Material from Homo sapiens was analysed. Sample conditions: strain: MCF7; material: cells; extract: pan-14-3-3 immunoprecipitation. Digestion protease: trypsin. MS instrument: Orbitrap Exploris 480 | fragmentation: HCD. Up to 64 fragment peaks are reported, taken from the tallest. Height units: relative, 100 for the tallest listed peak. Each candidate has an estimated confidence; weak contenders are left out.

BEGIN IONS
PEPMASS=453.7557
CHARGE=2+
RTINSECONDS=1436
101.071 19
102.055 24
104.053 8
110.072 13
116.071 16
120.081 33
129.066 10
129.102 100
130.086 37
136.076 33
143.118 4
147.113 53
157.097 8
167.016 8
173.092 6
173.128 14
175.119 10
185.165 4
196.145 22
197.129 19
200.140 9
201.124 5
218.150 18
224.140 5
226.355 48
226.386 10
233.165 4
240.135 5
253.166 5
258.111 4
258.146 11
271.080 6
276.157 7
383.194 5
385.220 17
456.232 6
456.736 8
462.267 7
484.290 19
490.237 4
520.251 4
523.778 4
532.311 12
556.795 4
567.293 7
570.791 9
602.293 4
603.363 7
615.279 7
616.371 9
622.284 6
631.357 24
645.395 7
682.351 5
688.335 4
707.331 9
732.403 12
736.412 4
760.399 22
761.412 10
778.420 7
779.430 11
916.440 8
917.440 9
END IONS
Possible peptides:
1) RLDVFEK (60%)
Peak annotations:
102.055  imm. E
120.081  imm. F
129.102  y1-H2O
130.086  y1-NH3
147.113  y1
253.166  b2-NH3
258.146  y2-H2O
276.157  y2
385.220  b3
484.290  b4
603.363  a5
631.357  b5
732.403  y6-H2O
760.399  b6